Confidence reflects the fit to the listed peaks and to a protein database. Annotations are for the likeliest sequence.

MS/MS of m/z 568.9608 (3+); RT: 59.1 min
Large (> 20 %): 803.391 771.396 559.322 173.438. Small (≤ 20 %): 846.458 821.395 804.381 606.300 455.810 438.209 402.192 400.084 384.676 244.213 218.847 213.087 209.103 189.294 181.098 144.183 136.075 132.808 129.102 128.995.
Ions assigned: 559.322 y5, 771.396 y7 +PD, 209.103 b2 +AH, 438.209 b4 +QT, 606.300 b6 +PA, 821.395 b8 +QS, 803.391 b8-18, 402.192 b8-18^2, 213.087 int(PD)
Leading candidate: AHQTPAQSLPDPSTVR [90%]
Precursor error: +0.9 ppm; Backbone bonds with an ion: 6 of 15; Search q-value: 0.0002; Protein match: Testis expressed gene 21 (Tex21, Q9R0U9); Protein positions: 496-511; Precursor neutral mass: 1703.861 Da

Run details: Source species: Mus musculus. Testis lysate IP with SLX/SLXL1 antibody on protein A Dynabeads, on-bead trypsin digestion, C18 desalting, nano LC (C18 50 cm, 180 min gradient), Orbitrap Fusion, data-dependent CID. Proteins were digested with trypsin. Fragmentation technique: HCD.